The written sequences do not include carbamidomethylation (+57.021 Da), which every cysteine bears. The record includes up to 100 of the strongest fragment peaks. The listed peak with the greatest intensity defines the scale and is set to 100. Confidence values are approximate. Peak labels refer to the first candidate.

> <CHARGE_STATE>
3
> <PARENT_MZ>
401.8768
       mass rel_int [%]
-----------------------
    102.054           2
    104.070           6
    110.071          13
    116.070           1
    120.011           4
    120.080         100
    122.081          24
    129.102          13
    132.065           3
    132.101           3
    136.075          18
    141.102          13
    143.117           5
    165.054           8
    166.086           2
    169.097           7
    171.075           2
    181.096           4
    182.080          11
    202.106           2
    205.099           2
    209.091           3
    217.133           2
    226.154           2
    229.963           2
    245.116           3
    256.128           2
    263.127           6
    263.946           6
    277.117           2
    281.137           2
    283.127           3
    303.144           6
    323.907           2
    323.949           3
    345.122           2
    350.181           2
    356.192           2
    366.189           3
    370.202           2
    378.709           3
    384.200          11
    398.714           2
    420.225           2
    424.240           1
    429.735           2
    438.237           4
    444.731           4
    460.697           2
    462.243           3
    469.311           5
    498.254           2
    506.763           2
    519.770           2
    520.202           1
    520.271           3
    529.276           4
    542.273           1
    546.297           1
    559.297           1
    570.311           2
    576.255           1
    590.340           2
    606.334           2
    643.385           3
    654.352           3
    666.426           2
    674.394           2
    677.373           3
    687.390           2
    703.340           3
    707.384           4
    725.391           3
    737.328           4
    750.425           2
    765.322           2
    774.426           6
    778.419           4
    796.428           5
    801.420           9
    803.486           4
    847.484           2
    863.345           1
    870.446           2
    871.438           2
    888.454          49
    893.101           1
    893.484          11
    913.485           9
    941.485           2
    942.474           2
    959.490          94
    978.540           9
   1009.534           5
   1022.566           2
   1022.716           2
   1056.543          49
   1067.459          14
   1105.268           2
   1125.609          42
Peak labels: 182.080 -> y1 +Y | 283.127 -> y2 +T | 498.254 -> y4 +KS | 654.352 -> y5 +R | 801.420 -> y6 +F | 888.454 -> y7 +S | 444.731 -> y7^2+ | 959.490 -> y8 +A | 1056.543 -> y9 +P | 870.446 -> y7-18 | 941.485 -> y8-18 | 942.474 -> y8-17 | 519.770 -> y9-18^2+ | 217.133 -> a2 | 141.102 -> internal PA-28 | 169.097 -> internal PA | 256.128 -> internal PAS | 462.243 -> internal ASFR | 559.297 -> internal PASFR | 687.390 -> internal PASFRK | 120.080 -> immonium F | 136.075 -> immonium Y
Leading candidate: FPASFRKSTY (99%)
Mass error: +0.1 ppm; Matched intensity: 53%; Bonds covered: 8 of 9; Precursor neutral mass: 1202.609 Da

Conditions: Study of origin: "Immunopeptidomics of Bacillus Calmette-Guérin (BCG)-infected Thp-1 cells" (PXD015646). The sample: organism: Homo sapiens infected with Mycobacterium bovis BCG; strain: THP-1; material: macrophage-like cells (PMA-differentiated); treatment: infection with BCG-GFP; extract: HLA class I-bound peptides (W6/32 immunoprecipitation); fraction: pooled odd HPLC fractions. Was there a digestion step? No, the peptides were measured without protease treatment. Spectra from Orbitrap Fusion Lumos.